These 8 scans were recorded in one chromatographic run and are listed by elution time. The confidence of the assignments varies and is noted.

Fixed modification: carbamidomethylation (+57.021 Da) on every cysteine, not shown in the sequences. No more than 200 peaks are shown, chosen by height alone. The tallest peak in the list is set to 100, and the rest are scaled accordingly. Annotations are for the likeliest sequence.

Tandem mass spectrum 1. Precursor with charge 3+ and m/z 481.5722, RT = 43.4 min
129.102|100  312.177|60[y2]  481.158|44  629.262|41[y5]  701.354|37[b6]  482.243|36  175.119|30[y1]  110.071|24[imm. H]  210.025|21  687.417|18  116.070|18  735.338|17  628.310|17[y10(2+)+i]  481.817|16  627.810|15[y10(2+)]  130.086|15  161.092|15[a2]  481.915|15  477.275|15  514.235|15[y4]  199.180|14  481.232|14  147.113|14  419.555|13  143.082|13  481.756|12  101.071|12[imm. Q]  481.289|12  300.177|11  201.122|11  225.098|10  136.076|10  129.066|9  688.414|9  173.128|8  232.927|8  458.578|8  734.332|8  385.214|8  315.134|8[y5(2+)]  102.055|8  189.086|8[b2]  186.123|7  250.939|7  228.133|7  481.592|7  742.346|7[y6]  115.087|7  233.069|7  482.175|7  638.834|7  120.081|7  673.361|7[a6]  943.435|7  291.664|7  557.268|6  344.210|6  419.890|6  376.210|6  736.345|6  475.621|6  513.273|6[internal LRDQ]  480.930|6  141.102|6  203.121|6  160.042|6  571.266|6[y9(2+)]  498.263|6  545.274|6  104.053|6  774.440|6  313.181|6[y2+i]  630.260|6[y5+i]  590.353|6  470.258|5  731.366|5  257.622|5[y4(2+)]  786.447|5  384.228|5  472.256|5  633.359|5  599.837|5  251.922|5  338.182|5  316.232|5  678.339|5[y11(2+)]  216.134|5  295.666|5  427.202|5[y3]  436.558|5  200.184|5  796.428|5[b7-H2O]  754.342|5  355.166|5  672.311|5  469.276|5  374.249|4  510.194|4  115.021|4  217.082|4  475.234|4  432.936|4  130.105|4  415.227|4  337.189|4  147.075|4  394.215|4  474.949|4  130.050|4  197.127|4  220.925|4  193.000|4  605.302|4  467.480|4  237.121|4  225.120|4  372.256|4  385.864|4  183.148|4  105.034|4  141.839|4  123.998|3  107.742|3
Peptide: STLRDQIN(deam)SDHR, 99%

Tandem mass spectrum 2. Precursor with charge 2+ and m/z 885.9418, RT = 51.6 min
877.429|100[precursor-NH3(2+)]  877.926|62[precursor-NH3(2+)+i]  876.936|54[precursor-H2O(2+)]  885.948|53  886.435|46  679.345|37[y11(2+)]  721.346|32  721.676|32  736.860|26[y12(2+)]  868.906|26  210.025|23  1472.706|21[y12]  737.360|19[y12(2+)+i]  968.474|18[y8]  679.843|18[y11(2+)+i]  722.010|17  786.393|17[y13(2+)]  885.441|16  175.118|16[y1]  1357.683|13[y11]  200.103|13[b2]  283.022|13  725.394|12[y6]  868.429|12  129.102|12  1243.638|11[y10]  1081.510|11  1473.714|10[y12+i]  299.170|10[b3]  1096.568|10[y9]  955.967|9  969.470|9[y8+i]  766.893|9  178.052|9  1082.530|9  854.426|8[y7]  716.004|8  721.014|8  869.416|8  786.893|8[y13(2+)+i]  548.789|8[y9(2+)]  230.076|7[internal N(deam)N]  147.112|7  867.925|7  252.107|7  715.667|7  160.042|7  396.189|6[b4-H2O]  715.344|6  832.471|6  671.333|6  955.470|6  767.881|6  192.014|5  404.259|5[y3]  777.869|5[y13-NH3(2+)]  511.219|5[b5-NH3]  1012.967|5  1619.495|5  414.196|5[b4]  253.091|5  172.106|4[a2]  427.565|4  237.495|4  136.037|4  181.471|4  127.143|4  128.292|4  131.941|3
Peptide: QAVN(deam)NFKNETGYTKR, 99%

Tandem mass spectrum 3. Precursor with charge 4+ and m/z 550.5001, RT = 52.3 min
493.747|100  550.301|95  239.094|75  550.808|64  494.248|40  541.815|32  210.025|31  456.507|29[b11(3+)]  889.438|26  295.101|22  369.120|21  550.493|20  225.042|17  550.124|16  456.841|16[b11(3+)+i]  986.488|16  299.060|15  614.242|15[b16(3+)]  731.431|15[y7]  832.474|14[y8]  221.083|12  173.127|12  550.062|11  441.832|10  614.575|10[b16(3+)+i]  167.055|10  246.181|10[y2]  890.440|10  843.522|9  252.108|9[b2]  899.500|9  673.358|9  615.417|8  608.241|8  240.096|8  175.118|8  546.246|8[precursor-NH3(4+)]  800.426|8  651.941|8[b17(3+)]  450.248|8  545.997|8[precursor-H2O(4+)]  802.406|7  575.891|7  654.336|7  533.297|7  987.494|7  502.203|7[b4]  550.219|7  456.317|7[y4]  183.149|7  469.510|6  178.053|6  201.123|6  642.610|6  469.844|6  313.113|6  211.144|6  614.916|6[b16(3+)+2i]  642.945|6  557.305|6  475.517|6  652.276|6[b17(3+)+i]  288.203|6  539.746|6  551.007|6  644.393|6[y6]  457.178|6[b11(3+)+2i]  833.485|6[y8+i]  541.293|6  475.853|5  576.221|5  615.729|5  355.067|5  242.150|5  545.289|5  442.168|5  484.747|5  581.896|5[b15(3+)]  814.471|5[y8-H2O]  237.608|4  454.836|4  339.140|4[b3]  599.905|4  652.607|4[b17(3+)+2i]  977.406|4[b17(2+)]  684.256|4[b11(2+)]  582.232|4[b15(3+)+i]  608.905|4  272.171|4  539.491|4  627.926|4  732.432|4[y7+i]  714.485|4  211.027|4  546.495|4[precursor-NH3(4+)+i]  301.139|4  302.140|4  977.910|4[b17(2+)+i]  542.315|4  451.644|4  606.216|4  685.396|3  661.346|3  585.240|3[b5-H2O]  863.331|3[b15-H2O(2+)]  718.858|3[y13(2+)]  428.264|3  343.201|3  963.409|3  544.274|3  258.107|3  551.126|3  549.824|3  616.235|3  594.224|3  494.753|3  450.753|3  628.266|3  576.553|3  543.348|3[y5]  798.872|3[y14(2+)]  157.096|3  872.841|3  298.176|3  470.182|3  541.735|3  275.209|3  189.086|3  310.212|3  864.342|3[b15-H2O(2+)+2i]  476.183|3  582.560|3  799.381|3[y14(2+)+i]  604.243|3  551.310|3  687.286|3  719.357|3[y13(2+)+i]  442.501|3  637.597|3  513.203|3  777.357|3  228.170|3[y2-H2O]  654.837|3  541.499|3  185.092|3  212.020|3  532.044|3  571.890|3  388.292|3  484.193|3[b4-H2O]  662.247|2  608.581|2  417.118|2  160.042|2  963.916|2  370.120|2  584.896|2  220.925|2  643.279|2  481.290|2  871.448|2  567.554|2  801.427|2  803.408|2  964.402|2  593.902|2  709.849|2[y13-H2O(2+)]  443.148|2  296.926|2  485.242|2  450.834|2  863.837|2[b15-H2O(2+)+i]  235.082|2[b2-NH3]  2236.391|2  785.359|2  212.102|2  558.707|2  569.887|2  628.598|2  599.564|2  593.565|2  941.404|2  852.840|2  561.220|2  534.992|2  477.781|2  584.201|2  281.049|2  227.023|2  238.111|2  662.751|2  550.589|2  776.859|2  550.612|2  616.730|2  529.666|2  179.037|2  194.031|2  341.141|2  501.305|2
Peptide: HNSYTCEATHKTSTSPIVK, carrying a calcium ion in place of two protons (+37.947 Da) at an undetermined site, 90%

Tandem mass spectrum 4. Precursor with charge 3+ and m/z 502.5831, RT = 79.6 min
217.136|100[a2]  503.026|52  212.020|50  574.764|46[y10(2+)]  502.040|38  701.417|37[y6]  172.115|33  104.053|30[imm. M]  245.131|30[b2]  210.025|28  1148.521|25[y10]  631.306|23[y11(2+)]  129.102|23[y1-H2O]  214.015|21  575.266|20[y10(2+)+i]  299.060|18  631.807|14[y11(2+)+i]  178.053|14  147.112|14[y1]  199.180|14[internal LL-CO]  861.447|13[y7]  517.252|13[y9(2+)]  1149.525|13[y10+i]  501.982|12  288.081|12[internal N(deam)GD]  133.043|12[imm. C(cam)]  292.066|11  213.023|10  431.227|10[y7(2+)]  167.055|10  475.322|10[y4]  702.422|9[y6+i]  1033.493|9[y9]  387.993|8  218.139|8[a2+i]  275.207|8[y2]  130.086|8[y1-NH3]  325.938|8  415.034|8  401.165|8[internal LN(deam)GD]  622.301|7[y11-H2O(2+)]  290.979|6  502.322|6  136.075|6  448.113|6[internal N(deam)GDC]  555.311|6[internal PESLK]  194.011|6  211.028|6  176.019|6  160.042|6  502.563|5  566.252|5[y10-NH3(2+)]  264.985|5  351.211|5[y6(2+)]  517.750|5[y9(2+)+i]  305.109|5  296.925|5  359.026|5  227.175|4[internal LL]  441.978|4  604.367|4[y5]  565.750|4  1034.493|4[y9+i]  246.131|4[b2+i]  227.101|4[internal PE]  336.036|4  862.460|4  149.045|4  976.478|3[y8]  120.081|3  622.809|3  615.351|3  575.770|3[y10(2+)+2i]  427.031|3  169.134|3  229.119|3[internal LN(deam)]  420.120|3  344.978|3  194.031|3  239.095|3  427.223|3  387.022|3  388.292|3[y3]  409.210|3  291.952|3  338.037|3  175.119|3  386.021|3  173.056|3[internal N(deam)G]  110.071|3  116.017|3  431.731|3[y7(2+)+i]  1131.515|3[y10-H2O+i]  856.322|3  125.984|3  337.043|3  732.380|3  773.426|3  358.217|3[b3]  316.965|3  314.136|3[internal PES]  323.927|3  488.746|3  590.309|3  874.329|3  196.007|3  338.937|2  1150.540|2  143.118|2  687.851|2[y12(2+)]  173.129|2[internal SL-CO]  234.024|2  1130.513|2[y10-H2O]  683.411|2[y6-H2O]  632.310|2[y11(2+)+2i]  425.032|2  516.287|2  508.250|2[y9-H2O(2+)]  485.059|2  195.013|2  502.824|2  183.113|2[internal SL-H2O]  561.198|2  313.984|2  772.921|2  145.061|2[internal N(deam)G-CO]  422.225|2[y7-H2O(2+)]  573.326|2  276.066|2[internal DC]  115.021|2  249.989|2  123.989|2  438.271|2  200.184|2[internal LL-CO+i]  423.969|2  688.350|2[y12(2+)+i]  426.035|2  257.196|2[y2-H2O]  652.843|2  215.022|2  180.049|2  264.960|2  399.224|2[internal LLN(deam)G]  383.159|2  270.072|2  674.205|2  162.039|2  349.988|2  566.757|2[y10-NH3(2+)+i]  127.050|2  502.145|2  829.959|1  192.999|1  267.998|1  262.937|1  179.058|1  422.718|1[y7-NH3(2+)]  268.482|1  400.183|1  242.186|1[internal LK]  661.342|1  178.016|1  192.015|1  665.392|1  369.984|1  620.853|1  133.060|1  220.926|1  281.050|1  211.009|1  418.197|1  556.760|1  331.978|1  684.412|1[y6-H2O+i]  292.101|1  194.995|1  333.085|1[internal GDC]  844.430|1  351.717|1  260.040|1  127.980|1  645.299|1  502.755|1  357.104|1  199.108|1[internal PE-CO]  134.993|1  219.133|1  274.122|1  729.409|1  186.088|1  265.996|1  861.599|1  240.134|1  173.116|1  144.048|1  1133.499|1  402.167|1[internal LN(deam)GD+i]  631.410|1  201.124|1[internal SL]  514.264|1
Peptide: MLLN(deam)GDCPESLKK, 99%

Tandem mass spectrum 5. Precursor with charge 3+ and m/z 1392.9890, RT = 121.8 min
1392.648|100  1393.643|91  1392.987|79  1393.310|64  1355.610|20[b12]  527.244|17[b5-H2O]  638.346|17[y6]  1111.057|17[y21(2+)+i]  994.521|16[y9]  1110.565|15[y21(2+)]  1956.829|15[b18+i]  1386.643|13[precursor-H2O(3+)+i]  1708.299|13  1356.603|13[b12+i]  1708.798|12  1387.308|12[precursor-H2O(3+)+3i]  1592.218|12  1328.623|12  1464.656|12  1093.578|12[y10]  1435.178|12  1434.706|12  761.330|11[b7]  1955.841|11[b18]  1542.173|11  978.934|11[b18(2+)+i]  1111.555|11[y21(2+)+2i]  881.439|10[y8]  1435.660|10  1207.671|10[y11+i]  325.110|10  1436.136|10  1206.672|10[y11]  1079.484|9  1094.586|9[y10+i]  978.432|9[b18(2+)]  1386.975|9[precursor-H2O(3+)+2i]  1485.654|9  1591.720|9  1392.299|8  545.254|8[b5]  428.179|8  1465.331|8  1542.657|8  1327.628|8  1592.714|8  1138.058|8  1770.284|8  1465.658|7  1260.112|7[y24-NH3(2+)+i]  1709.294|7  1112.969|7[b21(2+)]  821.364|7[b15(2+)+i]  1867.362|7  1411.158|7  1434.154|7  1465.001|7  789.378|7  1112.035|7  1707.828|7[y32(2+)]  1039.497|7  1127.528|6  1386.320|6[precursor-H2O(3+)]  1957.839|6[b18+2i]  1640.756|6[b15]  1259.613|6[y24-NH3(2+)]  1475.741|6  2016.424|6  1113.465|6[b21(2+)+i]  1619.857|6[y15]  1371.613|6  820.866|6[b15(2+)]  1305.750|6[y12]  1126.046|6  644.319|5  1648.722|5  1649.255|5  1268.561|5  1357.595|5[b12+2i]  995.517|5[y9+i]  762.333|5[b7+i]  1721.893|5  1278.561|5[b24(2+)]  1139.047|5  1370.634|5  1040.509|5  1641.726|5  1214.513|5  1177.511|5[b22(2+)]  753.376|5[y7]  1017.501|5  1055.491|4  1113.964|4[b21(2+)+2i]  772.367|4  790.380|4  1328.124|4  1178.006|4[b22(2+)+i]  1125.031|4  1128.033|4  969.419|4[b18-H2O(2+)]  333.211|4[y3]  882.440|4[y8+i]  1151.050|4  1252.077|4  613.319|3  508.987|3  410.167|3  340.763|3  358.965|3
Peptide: KEEGTSEPPREN(deam)GLDEGEPGDETTGQEVIVIQDTGFSVK as its M+2 isotope, 90%

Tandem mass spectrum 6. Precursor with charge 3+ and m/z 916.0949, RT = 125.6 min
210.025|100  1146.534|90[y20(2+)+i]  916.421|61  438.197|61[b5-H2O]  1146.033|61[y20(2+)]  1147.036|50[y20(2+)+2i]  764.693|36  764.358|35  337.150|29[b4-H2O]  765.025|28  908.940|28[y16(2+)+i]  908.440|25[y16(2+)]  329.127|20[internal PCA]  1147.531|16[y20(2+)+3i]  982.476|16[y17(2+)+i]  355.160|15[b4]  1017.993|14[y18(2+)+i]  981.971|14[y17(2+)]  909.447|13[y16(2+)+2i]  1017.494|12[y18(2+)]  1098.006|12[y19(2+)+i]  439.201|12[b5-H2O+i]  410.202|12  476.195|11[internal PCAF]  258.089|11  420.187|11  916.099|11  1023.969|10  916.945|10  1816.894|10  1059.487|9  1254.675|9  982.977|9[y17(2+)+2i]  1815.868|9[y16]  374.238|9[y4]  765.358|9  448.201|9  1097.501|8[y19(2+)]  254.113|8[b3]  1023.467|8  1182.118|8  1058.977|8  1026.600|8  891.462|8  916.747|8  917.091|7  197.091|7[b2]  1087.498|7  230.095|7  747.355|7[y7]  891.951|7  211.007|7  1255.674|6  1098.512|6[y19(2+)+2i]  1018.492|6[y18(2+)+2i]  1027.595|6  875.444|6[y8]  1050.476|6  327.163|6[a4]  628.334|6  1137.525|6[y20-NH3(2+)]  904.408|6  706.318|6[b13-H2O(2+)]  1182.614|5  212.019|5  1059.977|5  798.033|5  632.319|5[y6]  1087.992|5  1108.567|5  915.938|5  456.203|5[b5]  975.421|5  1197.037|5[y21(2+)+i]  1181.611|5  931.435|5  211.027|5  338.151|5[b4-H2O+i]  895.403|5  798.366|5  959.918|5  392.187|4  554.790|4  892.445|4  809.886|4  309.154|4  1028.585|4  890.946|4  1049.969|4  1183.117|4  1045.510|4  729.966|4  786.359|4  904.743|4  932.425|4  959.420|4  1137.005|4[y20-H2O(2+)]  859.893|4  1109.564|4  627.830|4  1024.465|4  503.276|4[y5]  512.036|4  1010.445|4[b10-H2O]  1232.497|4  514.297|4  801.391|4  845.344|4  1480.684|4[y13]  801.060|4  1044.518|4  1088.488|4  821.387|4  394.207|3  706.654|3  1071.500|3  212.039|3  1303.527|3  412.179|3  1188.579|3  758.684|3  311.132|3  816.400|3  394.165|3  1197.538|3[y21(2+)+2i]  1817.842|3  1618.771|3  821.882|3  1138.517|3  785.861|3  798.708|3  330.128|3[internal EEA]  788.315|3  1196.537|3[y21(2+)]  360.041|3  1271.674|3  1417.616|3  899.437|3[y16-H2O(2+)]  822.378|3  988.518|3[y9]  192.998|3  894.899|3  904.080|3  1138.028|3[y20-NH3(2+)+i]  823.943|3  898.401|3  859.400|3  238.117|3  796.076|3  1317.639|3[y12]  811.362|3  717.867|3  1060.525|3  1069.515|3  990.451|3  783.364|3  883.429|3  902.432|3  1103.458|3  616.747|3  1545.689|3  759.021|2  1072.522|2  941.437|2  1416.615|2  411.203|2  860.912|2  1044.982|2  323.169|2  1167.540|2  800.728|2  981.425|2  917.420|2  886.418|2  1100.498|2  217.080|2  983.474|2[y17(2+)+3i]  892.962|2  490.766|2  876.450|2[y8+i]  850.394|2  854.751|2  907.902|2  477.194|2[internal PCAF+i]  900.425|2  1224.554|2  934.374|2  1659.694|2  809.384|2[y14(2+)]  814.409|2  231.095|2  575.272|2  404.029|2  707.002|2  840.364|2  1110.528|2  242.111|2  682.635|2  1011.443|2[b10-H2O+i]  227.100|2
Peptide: VN(-nh3)GTTPCAFPTHYEEALKDEEKAGV, 70%

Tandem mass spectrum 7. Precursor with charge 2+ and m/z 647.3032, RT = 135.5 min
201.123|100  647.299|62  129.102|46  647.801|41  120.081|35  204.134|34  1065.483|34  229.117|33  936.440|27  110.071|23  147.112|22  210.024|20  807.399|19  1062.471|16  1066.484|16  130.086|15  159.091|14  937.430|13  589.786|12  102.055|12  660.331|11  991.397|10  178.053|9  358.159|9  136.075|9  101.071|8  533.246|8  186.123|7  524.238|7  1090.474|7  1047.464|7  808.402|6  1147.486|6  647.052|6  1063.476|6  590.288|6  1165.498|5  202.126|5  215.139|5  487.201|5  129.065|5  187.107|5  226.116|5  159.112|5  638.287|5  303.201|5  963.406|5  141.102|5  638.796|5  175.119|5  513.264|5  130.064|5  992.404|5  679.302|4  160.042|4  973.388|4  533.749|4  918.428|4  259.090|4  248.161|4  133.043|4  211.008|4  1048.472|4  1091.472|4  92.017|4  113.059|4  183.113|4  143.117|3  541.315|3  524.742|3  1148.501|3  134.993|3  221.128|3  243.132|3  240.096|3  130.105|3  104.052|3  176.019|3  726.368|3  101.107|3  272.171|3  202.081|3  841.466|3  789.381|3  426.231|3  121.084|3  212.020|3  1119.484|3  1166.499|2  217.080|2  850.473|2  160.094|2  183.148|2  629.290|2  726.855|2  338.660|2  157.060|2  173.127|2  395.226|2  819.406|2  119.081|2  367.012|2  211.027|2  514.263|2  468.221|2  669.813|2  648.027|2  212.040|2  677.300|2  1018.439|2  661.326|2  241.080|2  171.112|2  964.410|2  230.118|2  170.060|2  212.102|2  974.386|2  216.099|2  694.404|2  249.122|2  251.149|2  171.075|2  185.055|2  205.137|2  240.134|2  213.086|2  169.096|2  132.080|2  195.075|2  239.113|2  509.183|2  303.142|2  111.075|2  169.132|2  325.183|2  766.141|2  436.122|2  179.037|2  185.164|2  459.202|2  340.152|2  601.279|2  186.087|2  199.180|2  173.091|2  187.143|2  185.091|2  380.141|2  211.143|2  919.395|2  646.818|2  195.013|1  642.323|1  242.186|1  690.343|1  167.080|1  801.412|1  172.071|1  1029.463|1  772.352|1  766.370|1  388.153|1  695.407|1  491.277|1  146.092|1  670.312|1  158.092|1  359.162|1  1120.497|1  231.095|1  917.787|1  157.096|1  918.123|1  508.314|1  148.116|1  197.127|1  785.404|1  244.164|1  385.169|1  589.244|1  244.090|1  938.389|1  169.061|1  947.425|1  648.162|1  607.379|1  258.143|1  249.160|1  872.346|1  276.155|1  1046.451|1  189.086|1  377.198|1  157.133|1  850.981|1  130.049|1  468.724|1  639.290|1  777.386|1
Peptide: unknown

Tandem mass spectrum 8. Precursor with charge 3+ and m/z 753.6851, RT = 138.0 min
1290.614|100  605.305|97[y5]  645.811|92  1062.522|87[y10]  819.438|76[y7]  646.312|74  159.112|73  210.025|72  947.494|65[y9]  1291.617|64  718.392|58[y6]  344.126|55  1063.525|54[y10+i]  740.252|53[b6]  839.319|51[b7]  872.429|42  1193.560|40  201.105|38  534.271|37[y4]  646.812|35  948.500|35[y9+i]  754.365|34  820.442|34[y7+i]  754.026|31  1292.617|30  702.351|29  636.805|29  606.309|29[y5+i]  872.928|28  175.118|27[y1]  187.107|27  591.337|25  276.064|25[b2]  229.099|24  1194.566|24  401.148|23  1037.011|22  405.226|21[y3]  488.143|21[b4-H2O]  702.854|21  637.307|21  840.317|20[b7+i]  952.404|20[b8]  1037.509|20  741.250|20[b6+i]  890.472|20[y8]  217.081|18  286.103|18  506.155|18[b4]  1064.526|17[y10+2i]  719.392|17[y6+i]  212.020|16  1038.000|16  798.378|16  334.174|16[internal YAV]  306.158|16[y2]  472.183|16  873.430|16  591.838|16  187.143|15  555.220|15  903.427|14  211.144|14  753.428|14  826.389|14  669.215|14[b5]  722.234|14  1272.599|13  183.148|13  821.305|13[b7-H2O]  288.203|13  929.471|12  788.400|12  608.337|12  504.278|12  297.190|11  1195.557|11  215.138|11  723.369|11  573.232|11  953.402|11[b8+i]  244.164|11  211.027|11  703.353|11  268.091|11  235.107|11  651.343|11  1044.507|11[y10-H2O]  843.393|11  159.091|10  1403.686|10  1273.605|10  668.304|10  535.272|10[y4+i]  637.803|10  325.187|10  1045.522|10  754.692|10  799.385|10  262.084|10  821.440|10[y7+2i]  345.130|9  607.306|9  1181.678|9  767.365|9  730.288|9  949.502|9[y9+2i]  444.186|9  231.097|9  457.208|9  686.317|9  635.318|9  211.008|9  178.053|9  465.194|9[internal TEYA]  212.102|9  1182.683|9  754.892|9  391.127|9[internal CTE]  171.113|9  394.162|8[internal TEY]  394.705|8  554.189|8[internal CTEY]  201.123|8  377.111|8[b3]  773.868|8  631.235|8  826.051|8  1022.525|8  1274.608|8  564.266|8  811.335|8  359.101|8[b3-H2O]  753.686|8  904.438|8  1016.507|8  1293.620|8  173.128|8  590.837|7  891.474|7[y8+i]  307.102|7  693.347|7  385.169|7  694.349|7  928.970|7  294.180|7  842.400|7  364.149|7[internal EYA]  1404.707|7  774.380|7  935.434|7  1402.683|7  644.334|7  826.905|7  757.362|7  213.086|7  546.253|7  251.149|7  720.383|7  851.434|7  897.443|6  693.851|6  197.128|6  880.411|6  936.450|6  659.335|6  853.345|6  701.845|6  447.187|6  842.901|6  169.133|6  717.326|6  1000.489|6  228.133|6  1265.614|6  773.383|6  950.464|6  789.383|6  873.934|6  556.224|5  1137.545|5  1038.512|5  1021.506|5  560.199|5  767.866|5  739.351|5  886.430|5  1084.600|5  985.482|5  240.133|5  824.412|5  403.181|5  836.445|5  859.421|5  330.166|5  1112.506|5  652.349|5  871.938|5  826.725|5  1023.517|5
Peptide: DCTEYAVLPM(ox)DGATLAEVMR as its M+1 isotope, 85%; else DCTEYAVLP(ox)MDGATLAEVMR as its M+1 isotope, 5%

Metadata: The study covers Homo sapiens and Mus musculus. The protein sample was treated with trypsin for digestion. The instrument used was Q Exactive.